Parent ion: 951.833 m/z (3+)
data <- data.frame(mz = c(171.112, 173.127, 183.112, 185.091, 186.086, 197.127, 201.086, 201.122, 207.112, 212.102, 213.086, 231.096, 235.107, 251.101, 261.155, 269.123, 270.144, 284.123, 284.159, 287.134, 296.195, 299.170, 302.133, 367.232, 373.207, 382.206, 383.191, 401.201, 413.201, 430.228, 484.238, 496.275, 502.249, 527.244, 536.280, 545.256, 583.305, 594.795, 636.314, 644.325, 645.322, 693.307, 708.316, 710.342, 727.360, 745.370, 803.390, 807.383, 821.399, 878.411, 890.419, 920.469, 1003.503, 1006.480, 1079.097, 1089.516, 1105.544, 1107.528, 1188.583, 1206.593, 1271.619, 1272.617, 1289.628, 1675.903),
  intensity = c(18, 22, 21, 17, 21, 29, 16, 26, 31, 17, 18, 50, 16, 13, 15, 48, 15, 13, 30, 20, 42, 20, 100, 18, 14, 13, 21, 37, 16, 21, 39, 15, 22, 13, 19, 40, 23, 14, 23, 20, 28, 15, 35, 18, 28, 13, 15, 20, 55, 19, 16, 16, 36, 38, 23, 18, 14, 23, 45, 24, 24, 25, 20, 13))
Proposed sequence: no peptide assigned
Measured neutral mass: 2852.477 Da

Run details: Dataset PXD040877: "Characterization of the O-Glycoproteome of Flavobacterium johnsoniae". The analysed material came from Flavobacterium johnsoniae UW101. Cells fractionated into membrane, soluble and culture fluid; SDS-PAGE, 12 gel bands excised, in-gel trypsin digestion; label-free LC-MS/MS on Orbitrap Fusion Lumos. Sample details: strain: UW101; material: soluble fraction; extract: SDS-PAGE gel bands, trypsin digest. Digestion of the proteins employed trypsin. Measured on Orbitrap Fusion Lumos.